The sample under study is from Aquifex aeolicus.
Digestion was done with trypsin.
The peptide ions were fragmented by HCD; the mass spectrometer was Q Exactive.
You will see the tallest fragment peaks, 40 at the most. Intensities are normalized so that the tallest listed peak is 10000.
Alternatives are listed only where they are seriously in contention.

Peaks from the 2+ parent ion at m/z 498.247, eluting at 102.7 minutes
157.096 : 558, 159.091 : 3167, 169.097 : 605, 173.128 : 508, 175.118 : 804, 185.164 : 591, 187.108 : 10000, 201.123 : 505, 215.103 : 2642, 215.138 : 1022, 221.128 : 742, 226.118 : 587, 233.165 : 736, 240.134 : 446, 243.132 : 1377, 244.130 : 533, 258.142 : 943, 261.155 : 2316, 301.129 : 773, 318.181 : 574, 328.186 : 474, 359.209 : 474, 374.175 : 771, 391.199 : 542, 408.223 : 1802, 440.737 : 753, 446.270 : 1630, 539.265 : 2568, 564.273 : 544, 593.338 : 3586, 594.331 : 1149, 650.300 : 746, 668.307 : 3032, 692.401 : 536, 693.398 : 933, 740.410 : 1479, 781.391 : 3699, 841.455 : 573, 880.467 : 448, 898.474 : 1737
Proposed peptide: DVIEMFNK
Certainty: near certain, 99%
Modified residues: none; Elemental formula: C44H70N10O14S; Theoretical neutral mass: 994.4794 Da; Share of listed intensity explained: 58%; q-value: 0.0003; Stretches of unproven order: N7-K8
Fragment annotation: 261.155 = y2; 408.223 = y3; 539.265 = y4; 668.307 = y5; 781.391 = y6; 391.199 = y6²⁺; 880.467 = y7; 440.737 = y7²⁺; 215.103 = b2; 328.186 = b3; 244.130 = y2-NH3; 650.300 = y5-H2O; 187.108 = a2; 215.138 = int(IE-CO); 243.132 = int(IE); 374.175 = int(IEM)